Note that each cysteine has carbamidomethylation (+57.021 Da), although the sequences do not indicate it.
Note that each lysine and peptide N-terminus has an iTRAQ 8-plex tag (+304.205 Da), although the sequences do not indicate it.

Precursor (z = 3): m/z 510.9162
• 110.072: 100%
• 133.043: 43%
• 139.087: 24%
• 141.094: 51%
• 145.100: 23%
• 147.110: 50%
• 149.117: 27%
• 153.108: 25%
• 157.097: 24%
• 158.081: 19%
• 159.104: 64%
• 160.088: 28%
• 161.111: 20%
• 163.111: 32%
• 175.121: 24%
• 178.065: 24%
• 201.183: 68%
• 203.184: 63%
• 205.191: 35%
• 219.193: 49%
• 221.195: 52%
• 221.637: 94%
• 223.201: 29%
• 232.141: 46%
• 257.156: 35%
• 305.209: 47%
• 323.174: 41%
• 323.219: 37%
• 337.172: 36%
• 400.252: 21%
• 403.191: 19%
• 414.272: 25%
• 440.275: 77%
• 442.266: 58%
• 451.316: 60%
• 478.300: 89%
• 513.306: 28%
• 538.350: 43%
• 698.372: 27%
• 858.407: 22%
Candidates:
- HACCCSK: 0.99
PTMs: only the fixed ones; Chemical formula: C47[13C]14H103N19[15N]2O18S3; Calculated mass: 1529.7362 Da; Precursor error: -6.2 ppm; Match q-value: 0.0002; Source protein: Putative fibrillin-2-like (C7M84_002386, A0A3R7PW33); Order not shown by the fragments: none
Identified fragments: 110.072 (imm H) | 133.043 (imm C(cam)) | 221.637 (b1++) | 257.156 (b2++) | 305.209 (cleaved tag) | 337.172 (b3++) | 414.272 (a1) | 442.266 (b1) | 451.316 (y1) | 513.306 (b2) | 538.350 (y2) | 698.372 (y3) | 858.407 (y4)

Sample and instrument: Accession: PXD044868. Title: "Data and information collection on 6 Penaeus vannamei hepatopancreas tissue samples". The sample originates from Penaeus vannamei. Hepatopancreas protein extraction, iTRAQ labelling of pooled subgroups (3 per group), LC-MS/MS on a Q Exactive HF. Experimental condition: material: hepatopancreas; treatment: white spot syndrome virus infection; time: 12 h post infection. Digestion of the proteins employed trypsin. Measured on Q Exactive HF.